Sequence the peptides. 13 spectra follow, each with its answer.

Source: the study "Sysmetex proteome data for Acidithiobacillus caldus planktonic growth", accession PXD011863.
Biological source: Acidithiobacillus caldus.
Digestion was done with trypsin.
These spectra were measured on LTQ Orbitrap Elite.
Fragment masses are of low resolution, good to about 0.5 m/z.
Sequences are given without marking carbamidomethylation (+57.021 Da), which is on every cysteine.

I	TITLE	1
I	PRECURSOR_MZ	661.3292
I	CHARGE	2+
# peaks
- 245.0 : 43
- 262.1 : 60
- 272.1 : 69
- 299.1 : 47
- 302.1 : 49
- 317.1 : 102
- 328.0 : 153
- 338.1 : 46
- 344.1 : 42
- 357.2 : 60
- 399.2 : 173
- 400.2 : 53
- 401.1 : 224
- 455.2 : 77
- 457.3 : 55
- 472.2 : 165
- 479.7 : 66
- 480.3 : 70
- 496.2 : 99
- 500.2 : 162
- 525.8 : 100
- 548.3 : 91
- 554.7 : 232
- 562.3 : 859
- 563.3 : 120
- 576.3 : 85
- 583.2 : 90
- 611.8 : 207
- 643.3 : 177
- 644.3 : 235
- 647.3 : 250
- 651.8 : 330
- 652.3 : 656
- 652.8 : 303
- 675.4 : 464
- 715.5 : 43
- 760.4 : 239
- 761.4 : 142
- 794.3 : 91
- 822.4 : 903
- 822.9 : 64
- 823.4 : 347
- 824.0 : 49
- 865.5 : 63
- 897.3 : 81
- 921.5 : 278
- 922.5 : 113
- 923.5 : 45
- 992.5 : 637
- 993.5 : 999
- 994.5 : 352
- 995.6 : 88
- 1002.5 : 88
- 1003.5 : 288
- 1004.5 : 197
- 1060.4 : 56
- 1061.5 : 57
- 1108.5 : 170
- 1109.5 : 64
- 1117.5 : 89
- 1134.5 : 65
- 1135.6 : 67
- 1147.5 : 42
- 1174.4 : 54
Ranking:
* VGDEVFIYHSR (prob. 0.99)
Error: -1.8 ppm; Protein match: EVE domain-containing protein (BAE27_03735, A0A1E7YPN3); Protein's organism: Acidithiobacillus caldus
Assigned peaks:
- y2-NH3, 245.0
- y2, 262.1
- b3, 272.1
- y5++, 338.1
- y3, 399.2
- y3 iso1, 400.2
- b4, 401.1
- a5, 472.2
- b5, 500.2
- y8++, 525.8
- y4, 562.3
- y4 iso1, 563.3
- y9++, 583.2
- y10++, 611.8
- b6, 647.3
- parent-H2O++, 652.3
- y5, 675.4
- b7, 760.4
- b7 iso1, 761.4
- y6, 822.4
- y7, 921.5
- y7 iso1, 922.5
- b9, 1060.4

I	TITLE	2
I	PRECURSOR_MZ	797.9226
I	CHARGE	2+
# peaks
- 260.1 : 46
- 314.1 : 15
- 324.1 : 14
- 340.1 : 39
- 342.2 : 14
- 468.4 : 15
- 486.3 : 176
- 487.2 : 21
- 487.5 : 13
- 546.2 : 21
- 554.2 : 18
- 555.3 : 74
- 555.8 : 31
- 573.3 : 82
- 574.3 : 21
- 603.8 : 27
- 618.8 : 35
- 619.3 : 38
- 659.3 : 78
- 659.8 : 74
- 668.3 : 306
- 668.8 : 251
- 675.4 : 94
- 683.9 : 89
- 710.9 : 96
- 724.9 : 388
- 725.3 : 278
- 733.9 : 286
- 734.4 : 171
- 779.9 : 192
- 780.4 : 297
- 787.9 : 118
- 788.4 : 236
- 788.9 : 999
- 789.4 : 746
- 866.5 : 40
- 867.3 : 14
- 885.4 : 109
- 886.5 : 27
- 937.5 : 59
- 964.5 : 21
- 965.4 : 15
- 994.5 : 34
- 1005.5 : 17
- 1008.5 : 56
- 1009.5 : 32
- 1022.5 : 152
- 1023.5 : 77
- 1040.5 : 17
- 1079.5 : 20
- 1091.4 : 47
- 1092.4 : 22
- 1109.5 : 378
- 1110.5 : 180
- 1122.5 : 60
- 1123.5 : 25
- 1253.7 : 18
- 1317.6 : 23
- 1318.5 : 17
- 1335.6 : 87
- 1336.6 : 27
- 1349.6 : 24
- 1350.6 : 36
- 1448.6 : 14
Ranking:
* EVLMNAARHSPELK (prob. 0.99)
Error: +0.6 ppm; Protein match: Ribulose bisphosphate carboxylase large chain (cbbL, A0A1E7YS71); Protein's organism: Acidithiobacillus caldus
Assigned peaks:
- y2, 260.1
- b3, 342.2
- y4, 486.3
- y4 iso1, 487.2
- y5, 573.3
- y5 iso1, 574.3
- b11++, 603.8
- b12++, 668.3
- y12++, 683.9
- b13++, 724.9
- y13++, 733.9
- parent-H2O++, 788.9
- y7, 866.5
- y7 iso1, 867.3
- b8, 885.4
- b8 iso1, 886.5
- y8, 937.5
- a9, 994.5
- b9-NH3, 1005.5
- y9, 1008.5
- y9 iso1, 1009.5
- b9, 1022.5
- b9 iso1, 1023.5
- b10-H2O, 1091.4
- b10, 1109.5
- b10 iso1, 1110.5
- y10, 1122.5
- y10 iso1, 1123.5
- b12-H2O, 1317.6
- b12, 1335.6
- b12 iso1, 1336.6

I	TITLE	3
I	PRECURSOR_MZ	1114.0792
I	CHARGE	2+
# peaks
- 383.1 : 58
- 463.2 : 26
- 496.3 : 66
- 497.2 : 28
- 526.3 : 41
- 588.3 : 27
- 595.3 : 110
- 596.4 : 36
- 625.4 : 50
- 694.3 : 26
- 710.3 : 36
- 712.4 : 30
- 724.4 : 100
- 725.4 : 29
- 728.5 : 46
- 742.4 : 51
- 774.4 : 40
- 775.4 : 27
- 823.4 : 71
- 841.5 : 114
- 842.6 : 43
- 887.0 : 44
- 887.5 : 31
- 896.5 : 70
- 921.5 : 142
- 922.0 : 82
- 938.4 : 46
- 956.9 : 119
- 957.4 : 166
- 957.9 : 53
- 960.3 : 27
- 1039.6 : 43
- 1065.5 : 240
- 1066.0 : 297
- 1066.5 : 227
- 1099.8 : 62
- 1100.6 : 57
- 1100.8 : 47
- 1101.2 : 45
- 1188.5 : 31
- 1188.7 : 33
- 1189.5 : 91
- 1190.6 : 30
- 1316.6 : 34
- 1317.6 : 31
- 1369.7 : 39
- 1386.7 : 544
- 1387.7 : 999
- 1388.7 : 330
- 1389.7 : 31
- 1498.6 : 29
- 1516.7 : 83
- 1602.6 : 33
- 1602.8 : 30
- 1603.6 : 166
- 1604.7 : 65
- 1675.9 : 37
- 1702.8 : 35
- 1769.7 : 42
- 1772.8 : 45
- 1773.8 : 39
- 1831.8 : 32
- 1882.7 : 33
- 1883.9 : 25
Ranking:
* IALVEVSEPTPMSVDAELAQK (prob. 0.90)
Error: -0.7 ppm; Protein match: Uncharacterized protein (BAE27_11015, A0A1E7YL00); Protein's organism: Acidithiobacillus caldus
Assigned peaks:
- b5, 526.3
- y5, 588.3
- y11++, 595.3
- b6, 625.4
- b7-H2O, 694.3
- b7, 712.4
- y7, 774.4
- b8-H2O, 823.4
- b8, 841.5
- b8 iso1, 842.6
- b9-NH3, 921.5
- b9, 938.4
- y18-H2O++ or y18-NH3++, 956.9
- y9, 960.3
- b10, 1039.6
- y11, 1188.7
- y13-NH3, 1369.7
- y13, 1386.7
- y14-NH3, 1498.6
- y15, 1602.8

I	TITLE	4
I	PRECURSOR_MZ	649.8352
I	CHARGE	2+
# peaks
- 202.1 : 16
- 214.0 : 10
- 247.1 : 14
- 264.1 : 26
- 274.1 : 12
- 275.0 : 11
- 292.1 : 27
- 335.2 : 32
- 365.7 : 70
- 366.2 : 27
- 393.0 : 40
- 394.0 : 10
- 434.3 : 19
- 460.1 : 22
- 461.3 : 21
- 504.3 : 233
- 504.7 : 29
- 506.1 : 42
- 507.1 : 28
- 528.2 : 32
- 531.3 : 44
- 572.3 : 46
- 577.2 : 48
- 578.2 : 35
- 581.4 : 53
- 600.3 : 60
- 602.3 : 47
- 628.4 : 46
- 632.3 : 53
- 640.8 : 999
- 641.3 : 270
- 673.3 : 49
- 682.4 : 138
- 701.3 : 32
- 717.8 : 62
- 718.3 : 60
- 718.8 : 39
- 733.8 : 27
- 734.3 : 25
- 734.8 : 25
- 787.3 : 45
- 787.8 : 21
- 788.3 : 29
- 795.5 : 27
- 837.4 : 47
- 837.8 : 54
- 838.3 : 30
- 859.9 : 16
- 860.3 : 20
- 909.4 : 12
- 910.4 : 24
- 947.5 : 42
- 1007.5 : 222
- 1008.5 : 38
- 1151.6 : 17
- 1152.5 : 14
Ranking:
* QYPDITFVSTK (prob. 0.99)
Error: +0.3 ppm; Protein match: Lipid/polyisoprenoid-binding YceI-like domain-containing protein (BAE27_12150, A0A1E7YTI2); Protein's organism: Acidithiobacillus caldus
Assigned peaks:
- a2, 264.1
- b2-H2O, 274.1
- b2, 292.1
- y3, 335.2
- y4, 434.3
- b4, 504.3
- y5, 581.4
- b5-NH3, 600.3
- parent-H2O++, 640.8
- y6, 682.4
- b6-NH3, 701.3
- b6, 718.3
- y7, 795.5
- b8-NH3, 947.5
- y9, 1007.5
- y9 iso1, 1008.5

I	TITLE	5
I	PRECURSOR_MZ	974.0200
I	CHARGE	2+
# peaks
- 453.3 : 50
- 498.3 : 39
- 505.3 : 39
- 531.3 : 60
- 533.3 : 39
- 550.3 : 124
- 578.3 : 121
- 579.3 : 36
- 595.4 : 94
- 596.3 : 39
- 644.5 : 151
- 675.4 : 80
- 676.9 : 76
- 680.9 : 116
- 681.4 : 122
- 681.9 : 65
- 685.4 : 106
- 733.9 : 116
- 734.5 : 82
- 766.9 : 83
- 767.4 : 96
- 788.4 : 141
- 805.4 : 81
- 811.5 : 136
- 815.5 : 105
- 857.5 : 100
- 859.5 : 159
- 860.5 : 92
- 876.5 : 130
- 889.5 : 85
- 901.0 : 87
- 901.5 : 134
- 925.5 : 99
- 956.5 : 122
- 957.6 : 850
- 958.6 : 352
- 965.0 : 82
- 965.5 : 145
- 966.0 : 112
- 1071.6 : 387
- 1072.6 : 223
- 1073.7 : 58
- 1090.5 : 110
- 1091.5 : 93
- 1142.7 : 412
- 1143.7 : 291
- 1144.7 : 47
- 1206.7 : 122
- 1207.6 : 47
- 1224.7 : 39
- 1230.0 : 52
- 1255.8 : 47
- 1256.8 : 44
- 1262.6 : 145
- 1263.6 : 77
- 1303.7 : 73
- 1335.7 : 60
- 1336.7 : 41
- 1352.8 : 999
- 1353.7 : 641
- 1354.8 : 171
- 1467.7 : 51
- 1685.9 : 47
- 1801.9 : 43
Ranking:
* LGFYNPIANPSELRIDK (prob. 0.99)
Error: -0.4 ppm; Protein match: Small ribosomal subunit protein bS16 (rpsP, A0A1E7YRU7); Protein's organism: Acidithiobacillus caldus
Assigned peaks:
- a4, 453.3
- y4, 531.3
- b5-NH3, 578.3
- b5-NH3 iso1, 579.3
- b5, 595.4
- b5 iso1, 596.3
- y5, 644.5
- b6-NH3, 675.4
- y12++, 676.9
- y13++, 733.9
- b7-NH3, 788.4
- b7, 805.4
- y14++, 815.5
- b8-NH3, 859.5
- y7, 860.5
- b8, 876.5
- b16++, 901.0
- y8, 957.6
- y8 iso1, 958.6
- parent-H2O++, 965.0
- y9, 1071.6
- y9 iso1, 1072.6
- y10, 1142.7
- y10 iso1, 1143.7
- y11, 1255.8
- y11 iso1, 1256.8
- b12, 1303.7
- y12-NH3, 1335.7
- y12-NH3 iso1, 1336.7
- y12, 1352.8
- y12 iso1, 1353.7
- b15, 1685.9

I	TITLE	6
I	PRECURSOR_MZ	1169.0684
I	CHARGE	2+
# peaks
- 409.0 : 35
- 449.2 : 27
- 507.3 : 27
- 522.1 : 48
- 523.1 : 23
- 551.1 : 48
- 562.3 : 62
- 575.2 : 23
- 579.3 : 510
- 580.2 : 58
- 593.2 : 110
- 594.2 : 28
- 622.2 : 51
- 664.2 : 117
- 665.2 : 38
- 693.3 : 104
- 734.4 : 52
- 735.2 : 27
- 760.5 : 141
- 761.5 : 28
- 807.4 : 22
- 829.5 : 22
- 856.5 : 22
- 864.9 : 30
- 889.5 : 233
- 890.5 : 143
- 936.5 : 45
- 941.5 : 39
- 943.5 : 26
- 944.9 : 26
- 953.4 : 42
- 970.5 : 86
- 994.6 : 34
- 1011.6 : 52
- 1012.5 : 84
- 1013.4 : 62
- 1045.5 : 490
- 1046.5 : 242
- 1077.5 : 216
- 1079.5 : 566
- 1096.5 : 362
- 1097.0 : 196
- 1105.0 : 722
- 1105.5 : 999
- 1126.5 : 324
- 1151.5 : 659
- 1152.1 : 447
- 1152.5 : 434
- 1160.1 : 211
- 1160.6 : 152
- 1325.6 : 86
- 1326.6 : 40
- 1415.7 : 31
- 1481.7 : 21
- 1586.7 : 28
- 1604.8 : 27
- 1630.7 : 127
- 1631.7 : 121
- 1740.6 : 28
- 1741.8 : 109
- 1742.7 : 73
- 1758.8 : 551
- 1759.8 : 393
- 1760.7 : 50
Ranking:
* RHGLDNYRGYSLGNWVCAAK (prob. 0.90)
Error: -0.4 ppm; Protein match: Lysozyme C (LYZ, P00698); Protein's organism: Gallus gallus
Assigned peaks:
- y4, 449.2
- b5-NH3, 562.3
- b5, 579.3
- b5 iso1, 580.2
- b6, 693.3
- y6, 734.4
- y6 iso1, 735.2
- b7, 856.5
- b8-H2O, 994.6
- b8, 1012.5
- b8 iso1, 1013.4
- y10, 1105.5
- parent-H2O++, 1160.1
- y12, 1325.6
- y12 iso1, 1326.6
- b12-NH3, 1415.7
- y13, 1481.7
- b14-NH3, 1586.7
- y15-NH3, 1741.8
- y15-NH3 iso1, 1742.7
- y15, 1758.8
- y15 iso1, 1759.8

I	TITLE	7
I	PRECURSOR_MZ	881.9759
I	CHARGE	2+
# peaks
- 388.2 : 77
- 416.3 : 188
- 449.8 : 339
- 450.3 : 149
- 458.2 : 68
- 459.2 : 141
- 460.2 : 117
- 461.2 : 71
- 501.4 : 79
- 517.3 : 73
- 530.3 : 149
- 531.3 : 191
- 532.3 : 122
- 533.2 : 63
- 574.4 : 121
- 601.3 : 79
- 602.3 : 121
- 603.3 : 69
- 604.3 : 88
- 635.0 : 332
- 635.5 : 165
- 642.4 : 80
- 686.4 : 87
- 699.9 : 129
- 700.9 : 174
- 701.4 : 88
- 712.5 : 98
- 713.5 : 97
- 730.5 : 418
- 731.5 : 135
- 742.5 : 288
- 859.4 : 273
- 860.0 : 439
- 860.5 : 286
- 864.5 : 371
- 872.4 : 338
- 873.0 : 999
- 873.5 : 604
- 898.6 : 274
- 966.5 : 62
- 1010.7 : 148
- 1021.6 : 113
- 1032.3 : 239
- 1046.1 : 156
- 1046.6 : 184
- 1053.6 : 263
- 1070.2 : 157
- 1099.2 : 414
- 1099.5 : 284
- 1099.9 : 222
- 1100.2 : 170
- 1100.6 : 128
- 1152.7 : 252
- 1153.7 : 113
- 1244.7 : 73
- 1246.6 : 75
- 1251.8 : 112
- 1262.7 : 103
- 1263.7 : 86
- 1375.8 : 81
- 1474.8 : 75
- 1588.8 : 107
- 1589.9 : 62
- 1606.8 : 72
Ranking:
* YTTEVVGDRLQLVGGR (prob. 0.99)
Error: -0.1 ppm; Protein match: Single-stranded DNA-binding protein (BAE27_01465, A0A1E7YQP3); Protein's organism: Acidithiobacillus caldus
Assigned peaks:
- y4, 388.2
- y8++, 449.8
- y5, 501.4
- y12++, 635.0
- y7, 742.5
- parent-H2O++, 873.0
- y8, 898.6
- b9, 1021.6
- y10-NH3, 1053.6
- y11-NH3, 1152.7
- y11-NH3 iso1, 1153.7
- b11-H2O, 1244.7
- y12-NH3, 1251.8
- b11, 1262.7
- b11 iso1, 1263.7
- b12, 1375.8
- b13, 1474.8
- b15, 1588.8
- b15 iso1, 1589.9

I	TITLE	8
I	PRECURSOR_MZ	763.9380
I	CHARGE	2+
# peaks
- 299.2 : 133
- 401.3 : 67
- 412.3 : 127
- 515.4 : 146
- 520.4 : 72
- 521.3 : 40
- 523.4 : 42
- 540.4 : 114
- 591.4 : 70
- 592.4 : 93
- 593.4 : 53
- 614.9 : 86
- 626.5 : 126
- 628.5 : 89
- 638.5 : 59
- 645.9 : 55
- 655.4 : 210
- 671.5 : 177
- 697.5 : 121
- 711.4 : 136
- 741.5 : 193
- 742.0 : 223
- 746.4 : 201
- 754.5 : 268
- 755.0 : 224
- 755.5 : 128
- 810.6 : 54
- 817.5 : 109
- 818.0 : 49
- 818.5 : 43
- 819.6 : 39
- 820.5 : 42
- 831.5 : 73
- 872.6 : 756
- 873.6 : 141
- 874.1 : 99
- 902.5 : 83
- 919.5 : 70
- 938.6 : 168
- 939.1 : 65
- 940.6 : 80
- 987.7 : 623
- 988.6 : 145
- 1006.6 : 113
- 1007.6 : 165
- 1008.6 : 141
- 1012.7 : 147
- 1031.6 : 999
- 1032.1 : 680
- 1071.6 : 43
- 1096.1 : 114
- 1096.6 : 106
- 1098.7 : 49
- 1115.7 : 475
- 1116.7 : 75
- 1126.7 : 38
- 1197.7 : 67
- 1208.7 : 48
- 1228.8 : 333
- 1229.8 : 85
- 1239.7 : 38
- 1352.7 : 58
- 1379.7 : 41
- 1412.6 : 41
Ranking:
* GQILQDPFLNLLR (prob. 0.99)
Error: -0.1 ppm; Protein match: RNA-binding protein Hfq (hfq, A0A1E7YTU3); Protein's organism: Acidithiobacillus caldus
Assigned peaks:
- b3, 299.2
- y3, 401.3
- b4, 412.3
- y4, 515.4
- b5-NH3, 523.4
- b5, 540.4
- y10++, 614.9
- y5, 628.5
- b6-NH3, 638.5
- b6, 655.4
- y11++, 671.5
- parent-H2O++, 755.0
- y7, 872.6
- y7 iso1, 873.6
- y8, 987.7
- y8 iso1, 988.6
- b9, 1012.7
- y9, 1115.7
- y9 iso1, 1116.7
- b10, 1126.7
- y10, 1228.8
- y10 iso1, 1229.8
- b11, 1239.7
- b12, 1352.7

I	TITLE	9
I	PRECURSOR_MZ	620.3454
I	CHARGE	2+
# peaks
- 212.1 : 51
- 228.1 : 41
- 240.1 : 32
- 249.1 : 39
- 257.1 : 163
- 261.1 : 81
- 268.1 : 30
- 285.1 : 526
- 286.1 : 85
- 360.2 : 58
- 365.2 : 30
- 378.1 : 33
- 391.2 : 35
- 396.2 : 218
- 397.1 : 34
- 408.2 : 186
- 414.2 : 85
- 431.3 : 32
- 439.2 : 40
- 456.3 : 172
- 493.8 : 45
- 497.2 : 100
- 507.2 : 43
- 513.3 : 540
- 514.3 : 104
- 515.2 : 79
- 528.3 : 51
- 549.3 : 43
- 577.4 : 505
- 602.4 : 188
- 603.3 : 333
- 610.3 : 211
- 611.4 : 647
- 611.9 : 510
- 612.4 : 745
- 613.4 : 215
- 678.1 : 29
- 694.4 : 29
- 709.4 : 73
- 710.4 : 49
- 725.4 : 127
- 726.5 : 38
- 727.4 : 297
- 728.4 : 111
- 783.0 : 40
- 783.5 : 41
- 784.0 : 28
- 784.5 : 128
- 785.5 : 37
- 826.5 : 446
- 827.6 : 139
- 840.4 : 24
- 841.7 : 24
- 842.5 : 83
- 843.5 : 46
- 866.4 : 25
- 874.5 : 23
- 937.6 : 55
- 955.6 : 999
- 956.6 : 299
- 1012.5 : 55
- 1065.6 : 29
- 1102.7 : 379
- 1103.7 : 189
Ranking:
* HFETIVGPALR (prob. 0.99)
Error: -0.7 ppm; Protein match: Disulfide isomerase (BAE27_01840, A0A1E7YQM5); Protein's organism: Acidithiobacillus caldus
Assigned peaks:
- a2 or y5++, 257.1
- b2, 285.1
- b3-H2O, 396.2
- b3-H2O iso1, 397.1
- b3, 414.2
- y4-NH3, 439.2
- y4, 456.3
- b4-H2O, 497.2
- y5, 513.3
- y5 iso1, 514.3
- b4, 515.2
- b5-H2O, 610.3
- parent-H2O++, 611.4
- y6, 612.4
- y6 iso1, 613.4
- b6-H2O, 709.4
- y7, 725.4
- y7 iso1, 726.5
- b6, 727.4
- b6 iso1, 728.4
- b7, 784.5
- b7 iso1, 785.5
- y8, 826.5
- y8 iso1, 827.6
- y9-H2O, 937.6
- y9, 955.6
- y9 iso1, 956.6
- b10, 1065.6
- y10, 1102.7
- y10 iso1, 1103.7

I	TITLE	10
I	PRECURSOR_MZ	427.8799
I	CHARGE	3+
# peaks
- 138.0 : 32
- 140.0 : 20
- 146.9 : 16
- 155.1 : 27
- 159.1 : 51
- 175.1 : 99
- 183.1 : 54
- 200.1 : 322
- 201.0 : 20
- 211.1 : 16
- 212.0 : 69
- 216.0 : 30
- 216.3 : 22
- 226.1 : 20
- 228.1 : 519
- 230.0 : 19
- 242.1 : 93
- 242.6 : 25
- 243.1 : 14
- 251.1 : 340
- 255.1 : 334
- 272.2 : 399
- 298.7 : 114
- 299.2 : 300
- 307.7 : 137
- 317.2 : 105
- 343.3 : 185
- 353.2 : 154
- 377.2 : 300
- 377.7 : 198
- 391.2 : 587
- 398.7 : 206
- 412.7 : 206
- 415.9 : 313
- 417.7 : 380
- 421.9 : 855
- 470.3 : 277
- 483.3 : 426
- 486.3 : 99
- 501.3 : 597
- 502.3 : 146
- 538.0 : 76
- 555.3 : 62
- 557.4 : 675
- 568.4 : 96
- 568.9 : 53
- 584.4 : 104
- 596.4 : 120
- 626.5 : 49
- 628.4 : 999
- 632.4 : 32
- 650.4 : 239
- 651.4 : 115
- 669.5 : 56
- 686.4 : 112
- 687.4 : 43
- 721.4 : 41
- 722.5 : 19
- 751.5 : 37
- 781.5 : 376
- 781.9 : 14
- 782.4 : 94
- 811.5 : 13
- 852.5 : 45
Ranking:
* TSKGEFMASAPR (prob. 0.99)
Error: -0.4 ppm
Assigned peaks:
- b3++, 159.1
- y1, 175.1
- y2, 272.2
- b3-H2O, 299.2
- y6-H2O++, 307.7
- b3, 317.2
- y3, 343.3
- b7++, 391.2
- b8-H2O++, 417.7
- parent-H2O+++, 421.9
- b9++, 470.3
- y9++, 483.3
- b5-NH3, 486.3
- y5, 501.3
- y5 iso1, 502.3
- b6, 650.4
- b6 iso1, 651.4
- b7, 781.5
- b8, 852.5

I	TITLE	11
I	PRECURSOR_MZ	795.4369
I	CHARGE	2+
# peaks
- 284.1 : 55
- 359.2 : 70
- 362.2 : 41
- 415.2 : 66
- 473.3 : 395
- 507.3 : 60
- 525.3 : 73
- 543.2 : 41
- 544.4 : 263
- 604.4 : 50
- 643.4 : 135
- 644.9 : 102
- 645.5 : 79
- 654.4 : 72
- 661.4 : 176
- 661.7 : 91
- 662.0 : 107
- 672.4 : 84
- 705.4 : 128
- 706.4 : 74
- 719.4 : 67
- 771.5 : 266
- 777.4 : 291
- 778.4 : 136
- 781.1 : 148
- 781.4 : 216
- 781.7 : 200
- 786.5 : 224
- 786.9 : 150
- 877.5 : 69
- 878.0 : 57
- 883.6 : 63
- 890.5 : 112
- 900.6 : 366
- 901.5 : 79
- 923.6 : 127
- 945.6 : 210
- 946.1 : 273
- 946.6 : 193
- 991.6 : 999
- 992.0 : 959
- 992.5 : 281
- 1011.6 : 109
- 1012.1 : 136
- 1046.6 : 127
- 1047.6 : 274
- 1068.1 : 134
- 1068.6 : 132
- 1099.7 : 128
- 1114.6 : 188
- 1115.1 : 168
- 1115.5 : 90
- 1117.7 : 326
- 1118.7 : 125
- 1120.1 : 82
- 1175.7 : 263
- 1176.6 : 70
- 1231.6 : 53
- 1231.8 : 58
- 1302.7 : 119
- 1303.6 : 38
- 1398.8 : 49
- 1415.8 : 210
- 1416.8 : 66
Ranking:
* STILGAFEQVANALR (prob. 0.99)
Error: +1.2 ppm
Assigned peaks:
- b3-H2O, 284.1
- y3, 359.2
- b4, 415.2
- y4, 473.3
- b6-H2O, 525.3
- y5, 544.4
- y6, 643.4
- y12++, 644.9
- b7-H2O, 672.4
- y7, 771.5
- parent-H2O++, 786.5
- y8-NH3, 883.6
- y8, 900.6
- y8 iso1, 901.5
- b10, 1046.6
- y9, 1047.6
- b11-H2O, 1099.7
- b11, 1117.7
- y10, 1118.7
- y11, 1175.7
- y11 iso1, 1176.6
- b12, 1231.8
- b13, 1302.7
- b13 iso1, 1303.6
- b14-NH3, 1398.8
- b14, 1415.8
- b14 iso1, 1416.8

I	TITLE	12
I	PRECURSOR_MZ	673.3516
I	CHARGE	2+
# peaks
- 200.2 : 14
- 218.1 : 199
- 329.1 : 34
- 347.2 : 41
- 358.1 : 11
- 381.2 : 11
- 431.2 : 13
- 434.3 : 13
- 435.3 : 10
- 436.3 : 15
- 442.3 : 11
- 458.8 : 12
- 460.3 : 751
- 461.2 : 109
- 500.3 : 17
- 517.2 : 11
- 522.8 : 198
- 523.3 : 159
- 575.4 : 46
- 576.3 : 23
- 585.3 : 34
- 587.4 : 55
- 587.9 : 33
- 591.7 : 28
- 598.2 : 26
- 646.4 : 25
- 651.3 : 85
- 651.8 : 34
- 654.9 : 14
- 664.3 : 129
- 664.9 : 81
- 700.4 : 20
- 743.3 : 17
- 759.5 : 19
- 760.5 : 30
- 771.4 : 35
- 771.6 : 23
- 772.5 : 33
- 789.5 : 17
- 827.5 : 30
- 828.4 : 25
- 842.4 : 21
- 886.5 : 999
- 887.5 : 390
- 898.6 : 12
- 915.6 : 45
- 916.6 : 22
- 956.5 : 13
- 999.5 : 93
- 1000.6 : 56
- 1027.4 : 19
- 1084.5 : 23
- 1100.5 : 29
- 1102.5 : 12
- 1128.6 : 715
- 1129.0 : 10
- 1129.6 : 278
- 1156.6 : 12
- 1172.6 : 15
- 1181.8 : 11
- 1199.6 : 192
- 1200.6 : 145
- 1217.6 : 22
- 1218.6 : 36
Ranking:
* TAEERLADLEAK (prob. 0.99)
Error: +0.1 ppm
Assigned peaks:
- y2, 218.1
- y3, 347.2
- y4, 460.3
- y4 iso1, 461.2
- y9++, 522.8
- y5, 575.4
- y5 iso1, 576.3
- y6, 646.4
- parent-H2O++, 664.3
- b6, 700.4
- b7, 771.4
- b8, 886.5
- b8 iso1, 887.5
- y8, 915.6
- y8 iso1, 916.6
- b9, 999.5
- b9 iso1, 1000.6
- b10, 1128.6
- b11, 1199.6
- b11 iso1, 1200.6

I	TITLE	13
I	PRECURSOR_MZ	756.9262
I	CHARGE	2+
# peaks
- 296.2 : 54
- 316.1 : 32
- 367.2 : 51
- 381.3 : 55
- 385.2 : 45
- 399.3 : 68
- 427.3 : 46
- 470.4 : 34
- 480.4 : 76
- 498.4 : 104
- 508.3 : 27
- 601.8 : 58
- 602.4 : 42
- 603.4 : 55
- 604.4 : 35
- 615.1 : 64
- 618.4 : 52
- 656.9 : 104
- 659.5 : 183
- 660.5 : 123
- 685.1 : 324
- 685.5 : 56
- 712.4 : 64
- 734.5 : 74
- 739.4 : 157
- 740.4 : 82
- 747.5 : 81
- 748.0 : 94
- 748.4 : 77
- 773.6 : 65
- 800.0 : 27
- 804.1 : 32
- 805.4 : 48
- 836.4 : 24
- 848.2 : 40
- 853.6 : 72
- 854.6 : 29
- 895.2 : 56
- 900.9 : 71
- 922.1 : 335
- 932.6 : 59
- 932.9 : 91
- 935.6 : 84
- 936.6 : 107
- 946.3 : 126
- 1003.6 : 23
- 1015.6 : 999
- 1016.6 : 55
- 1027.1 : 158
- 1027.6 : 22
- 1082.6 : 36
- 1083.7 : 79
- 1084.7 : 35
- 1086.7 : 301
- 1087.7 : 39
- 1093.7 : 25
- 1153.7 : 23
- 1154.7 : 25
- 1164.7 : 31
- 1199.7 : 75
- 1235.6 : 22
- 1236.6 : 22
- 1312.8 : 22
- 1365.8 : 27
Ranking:
* VTLIAPIAMEEGLR (prob. 0.99)
Error: -0.2 ppm; Protein match: Elongation factor Tu (tuf, A0A1E7YQP0); Protein's organism: Acidithiobacillus caldus
Assigned peaks:
- b3-H2O, 296.2
- a4, 399.3
- b4, 427.3
- a5, 470.4
- b5-H2O, 480.4
- b5, 498.4
- y9++, 508.3
- y5, 603.4
- y12++, 656.9
- y6, 734.5
- parent-H2O++, 748.0
- y7, 805.4
- y9, 1015.6
- y9 iso1, 1016.6
- y10, 1086.7
- y10 iso1, 1087.7
- y11, 1199.7
- y12, 1312.8